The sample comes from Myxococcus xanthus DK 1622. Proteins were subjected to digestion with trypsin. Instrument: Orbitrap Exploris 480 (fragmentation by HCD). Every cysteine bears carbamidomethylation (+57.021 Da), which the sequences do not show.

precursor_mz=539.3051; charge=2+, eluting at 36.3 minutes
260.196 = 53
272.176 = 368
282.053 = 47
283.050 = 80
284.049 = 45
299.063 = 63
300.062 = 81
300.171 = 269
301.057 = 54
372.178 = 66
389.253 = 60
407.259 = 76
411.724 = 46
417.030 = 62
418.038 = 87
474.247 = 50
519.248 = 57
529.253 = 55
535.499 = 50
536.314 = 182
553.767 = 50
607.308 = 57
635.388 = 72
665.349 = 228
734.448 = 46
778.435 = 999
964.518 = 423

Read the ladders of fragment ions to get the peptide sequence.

The 2+ precursor at m/z 539.3051 corresponds to a neutral mass of 1076.596 Da.

y ladder, starting at 19.018 for water plus a proton, read from the C-terminus:
y2 260.196: +241.178 = maybe K + L/I; order not shown
y3 407.259: +147.063 = F
y4 536.314: +129.055 = E
y5 665.349: +129.035 = E
y6 778.435: +113.086 = L/I
y7 964.518: +186.083 = W
Final y -> MH+: 113.08 = L/I

What the steps support is LWLEEF<gap 241.178>; they leave the rest open. Read L as L or I.

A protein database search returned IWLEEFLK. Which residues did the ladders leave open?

241.178 = LK (calculated 241.179)
Total: 1076.591 Da calculated, 1076.596 Da from the precursor.

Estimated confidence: 99%
Peak assignments:
ion	m/z
y6	778.435
y7	964.518
a2	272.176
b2	300.171
y5	665.349
y4	536.314
y3	407.259
internal-LEE	372.178
y3-H2O	389.253
internal-LEEF	519.248
y2	260.196
y7-NH3(2+)	474.247